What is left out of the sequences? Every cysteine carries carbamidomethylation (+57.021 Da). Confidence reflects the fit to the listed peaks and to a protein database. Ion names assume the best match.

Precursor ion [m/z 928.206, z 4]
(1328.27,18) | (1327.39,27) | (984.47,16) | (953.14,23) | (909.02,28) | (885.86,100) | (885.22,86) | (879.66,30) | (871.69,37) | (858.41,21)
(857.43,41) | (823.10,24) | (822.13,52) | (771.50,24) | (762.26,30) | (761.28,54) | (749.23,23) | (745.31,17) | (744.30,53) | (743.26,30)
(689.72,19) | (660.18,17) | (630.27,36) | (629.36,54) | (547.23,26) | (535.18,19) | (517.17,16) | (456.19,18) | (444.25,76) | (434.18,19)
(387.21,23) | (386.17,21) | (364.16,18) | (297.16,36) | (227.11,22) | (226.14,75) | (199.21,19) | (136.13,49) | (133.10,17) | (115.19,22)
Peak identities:
y4 444.25
y6 +GK 629.36
y7 +D 744.30
y8 +L 857.43
y14(2+) 771.50
y15(2+) +T 822.13
y16(2+) +V 871.69
y17(2+) +Y 953.14
y23(2+) 1327.39
y23(3+) 885.22
y24(3+) +A 909.02
b3 +ILC 387.21
b4 +C 547.23
b5 +I 660.18
b6 +T 761.28
b6-H2O 743.26
a2 199.21
immonium Y 136.13
y7 isotope 745.31
b6 isotope 762.26
Best candidate: ILCCITPQAPQCYAEYVTYTGSYLLDGKPLSK
ID confidence: confident, 99%
Lower-ranked matches: none in contention
Modified residues: only the fixed ones
Protein match: Ankyrin repeat domain-containing protein 11 (Ankrd11, E9Q4F7)
Position in protein: 2434-2465
Species: Mus musculus
Measured neutral mass: 3708.795 Da

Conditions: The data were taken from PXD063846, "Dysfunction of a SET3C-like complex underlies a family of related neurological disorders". Organism(s): Mus musculus. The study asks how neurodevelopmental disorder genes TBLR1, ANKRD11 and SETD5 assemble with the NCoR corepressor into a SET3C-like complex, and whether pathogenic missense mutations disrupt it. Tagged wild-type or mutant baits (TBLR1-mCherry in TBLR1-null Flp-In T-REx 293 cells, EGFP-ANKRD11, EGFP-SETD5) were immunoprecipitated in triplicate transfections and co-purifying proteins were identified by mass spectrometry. Recorded for this sample: material: cells; treatment: bait: wild-type EGFP-ANKRD11. Digest: trypsin. Peptides were fragmented with HCD. Fragment masses are of low resolution, good to about 0.5 m/z.